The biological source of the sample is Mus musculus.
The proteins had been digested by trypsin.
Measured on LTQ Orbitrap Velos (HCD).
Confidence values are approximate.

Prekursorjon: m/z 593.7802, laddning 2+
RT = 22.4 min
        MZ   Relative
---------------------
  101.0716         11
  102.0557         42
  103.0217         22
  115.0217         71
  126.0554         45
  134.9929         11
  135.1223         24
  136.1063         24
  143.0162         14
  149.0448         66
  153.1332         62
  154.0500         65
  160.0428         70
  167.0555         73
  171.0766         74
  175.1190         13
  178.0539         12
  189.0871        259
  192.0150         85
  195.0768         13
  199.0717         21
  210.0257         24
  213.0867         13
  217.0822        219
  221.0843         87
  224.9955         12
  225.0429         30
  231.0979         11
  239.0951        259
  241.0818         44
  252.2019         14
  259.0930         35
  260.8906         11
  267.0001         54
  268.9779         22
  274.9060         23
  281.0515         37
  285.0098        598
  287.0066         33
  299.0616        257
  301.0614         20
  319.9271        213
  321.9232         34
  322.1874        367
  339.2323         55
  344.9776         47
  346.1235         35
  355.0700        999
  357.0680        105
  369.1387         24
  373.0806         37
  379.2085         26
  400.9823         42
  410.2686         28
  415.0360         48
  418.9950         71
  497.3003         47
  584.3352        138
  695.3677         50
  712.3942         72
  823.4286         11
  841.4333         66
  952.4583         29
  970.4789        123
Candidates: {"SEEEQSSASVK(+6)": "99%"}
Modifications: a heavy SILAC label on K11
Formula: C40[13C]6H77N13O23
Calculated monoisotopic mass: 1185.5457 Da
Error: +0.2 ppm
Source protein: Heterogeneous nuclear ribonucleoproteins C1/C2 (Hnrnpc, Q9Z204)
Stretches of unproven order: S1-E2
Peaks accounted for: imm. Q = 101.0716, imm. E = 102.0557, y1-H2O = 135.1223, y1-NH3 = 136.1063, y1 = 153.1332, a2 = 189.0871, b2-H2O = 199.0717, b2 = 217.0822, y2 = 252.2019, y3 = 339.2323, b3 = 346.1235, y4 = 410.2686, y5 = 497.3003, y6 = 584.3352, y7-NH3 = 695.3677, y7 = 712.3942, y8-H2O = 823.4286, y8 = 841.4333, y9 = 970.4789